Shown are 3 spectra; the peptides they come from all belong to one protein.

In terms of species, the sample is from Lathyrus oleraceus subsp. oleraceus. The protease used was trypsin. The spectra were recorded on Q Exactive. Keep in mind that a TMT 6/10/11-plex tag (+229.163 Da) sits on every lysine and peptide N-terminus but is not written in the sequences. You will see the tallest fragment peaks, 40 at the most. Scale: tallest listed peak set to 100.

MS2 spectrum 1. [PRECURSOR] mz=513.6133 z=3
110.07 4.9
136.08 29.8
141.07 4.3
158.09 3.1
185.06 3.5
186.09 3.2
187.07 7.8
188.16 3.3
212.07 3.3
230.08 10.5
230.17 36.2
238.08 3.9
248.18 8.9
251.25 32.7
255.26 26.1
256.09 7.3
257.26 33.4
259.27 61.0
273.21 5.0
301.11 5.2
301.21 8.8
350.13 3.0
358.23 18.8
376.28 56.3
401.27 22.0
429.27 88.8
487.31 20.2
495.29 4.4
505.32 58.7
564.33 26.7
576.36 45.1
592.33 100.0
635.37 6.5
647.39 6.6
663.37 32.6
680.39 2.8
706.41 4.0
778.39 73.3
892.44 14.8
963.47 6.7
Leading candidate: AGAYADNAAEK
Confidence in the match: confident
Annotated peaks: {"immonium Y": 136.08, "NA-CO internal": 158.09, "NA internal": 186.09, "AD internal": 187.07, "DN internal": 230.08, "tag ion": 230.17, "a1": 273.21, "ADN internal": 301.11, "b1": 301.21, "YAD internal": 350.13, "b2": 358.23, "y1": 376.28, "a3": 401.27, "b3": 429.27, "y2-H2O": 487.31, "y2": 505.32, "a4": 564.33, "y3": 576.36, "b4": 592.33, "a5": 635.37, "y4": 647.39, "b5": 663.37, "b6": 778.39, "b7": 892.44, "b8": 963.47}

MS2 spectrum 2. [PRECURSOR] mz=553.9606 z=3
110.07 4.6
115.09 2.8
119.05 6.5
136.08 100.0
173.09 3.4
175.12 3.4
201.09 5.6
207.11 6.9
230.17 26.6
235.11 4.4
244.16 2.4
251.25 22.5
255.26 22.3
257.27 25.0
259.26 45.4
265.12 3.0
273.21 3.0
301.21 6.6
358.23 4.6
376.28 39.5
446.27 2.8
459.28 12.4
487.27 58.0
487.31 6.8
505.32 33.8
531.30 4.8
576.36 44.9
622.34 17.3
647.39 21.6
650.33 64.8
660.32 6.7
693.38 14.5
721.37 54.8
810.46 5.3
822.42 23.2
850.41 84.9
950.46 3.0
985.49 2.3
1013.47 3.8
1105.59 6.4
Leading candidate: AGEYAEYAAEK
Confidence in the match: confident
Annotated peaks: {"immonium Y": 136.08, "AE-CO internal": 173.09, "AE internal": 201.09, "YA-CO internal": 207.11, "tag ion": 230.17, "YA internal": 235.11, "y2-H2O++": 244.16, "a1": 273.21, "b1": 301.21, "b2": 358.23, "y1": 376.28, "a3": 459.28, "b3": 487.27, "y2-H2O": 487.31, "y2": 505.32, "y3": 576.36, "a4": 622.34, "y4": 647.39, "b4": 650.33, "a5": 693.38, "b5": 721.37, "y5": 810.46, "a6": 822.42, "b6": 850.41, "a7": 985.49, "b7": 1013.47}

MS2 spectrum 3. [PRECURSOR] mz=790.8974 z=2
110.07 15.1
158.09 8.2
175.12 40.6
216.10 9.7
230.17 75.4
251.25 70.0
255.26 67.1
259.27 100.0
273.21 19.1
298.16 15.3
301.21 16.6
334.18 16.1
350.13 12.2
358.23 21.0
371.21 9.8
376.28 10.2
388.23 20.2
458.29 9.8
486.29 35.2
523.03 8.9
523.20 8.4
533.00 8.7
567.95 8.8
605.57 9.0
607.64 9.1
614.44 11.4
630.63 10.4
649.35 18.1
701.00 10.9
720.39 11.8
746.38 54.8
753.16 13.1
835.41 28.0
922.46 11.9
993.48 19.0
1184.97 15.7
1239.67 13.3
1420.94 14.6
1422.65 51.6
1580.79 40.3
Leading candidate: AGQYADSAAENVR
Confidence in the match: confident
Annotated peaks: {"y1-NH3": 158.09, "y1": 175.12, "tag ion": 230.17, "a1": 273.21, "b1": 301.21, "YAD internal": 350.13, "b2": 358.23, "y3-NH3": 371.21, "y3": 388.23, "a3": 458.29, "b3": 486.29, "b4": 649.35, "b5": 720.39, "y7": 746.38, "b6": 835.41, "b8": 993.48, "prec": 1580.79}

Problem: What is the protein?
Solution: Late embryogenesis abundant protein ECP63-like domain-containing protein (KIW84_031478, A0A9D4XRX4, Pisum sativum).

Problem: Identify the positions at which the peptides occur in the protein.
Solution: AGAYADNAAEK (146-156), AGQYADSAAENVR (167-179), AGEYAEYAAEK (230-240).

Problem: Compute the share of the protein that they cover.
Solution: They account for 35 of the protein's 426 residues (8%).